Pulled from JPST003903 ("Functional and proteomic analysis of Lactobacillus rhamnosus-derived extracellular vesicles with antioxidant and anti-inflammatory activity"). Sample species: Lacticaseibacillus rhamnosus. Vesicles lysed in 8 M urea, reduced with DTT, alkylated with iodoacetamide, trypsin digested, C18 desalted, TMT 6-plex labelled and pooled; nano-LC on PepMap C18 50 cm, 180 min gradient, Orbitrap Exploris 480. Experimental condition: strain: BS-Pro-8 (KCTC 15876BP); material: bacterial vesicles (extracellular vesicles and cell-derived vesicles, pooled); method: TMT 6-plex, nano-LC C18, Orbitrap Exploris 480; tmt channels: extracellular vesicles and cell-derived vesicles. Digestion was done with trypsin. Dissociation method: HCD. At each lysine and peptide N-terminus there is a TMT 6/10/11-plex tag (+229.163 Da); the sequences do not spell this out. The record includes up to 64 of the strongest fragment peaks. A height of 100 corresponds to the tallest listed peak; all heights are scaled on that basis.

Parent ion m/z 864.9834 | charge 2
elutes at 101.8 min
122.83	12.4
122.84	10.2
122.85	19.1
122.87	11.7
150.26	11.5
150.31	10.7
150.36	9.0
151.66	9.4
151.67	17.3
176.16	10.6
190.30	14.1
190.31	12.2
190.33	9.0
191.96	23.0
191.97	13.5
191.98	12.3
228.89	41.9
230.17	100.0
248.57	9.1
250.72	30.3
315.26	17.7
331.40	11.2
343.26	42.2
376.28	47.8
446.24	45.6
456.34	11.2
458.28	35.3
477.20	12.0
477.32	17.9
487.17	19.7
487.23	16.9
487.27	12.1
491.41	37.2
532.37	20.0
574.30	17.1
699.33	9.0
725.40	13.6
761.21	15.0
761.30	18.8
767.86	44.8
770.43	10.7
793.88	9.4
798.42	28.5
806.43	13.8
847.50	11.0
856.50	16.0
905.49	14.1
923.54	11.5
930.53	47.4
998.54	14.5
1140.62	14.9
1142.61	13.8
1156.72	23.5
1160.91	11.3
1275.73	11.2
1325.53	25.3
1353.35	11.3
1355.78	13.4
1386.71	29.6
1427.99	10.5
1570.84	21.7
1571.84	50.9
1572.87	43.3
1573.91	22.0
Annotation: 376.28: y(1) +K, 725.40: y(4) +YEG, 923.54: y(6) +VV, 1386.71: y(11), 343.26: b(1) +I, 806.43: b(6), 905.49: b(7) +V, 315.26: a(1), 230.17: intact tag
Best match: IYGGADVVYEGK (fairly confident)
Modifications: only the fixed ones
Molecular formula: C74[13C]8H127N15[15N]2O23
Theoretical neutral mass: 1727.9500 Da
Mass error: +1.3 ppm
Protein: Formate--tetrahydrofolate ligase (fhs, A0AAP8J335)
Residues: 456-467
Observed mass: 1727.952 Da
Stretches of unproven order: Y2-D6, Y9-G11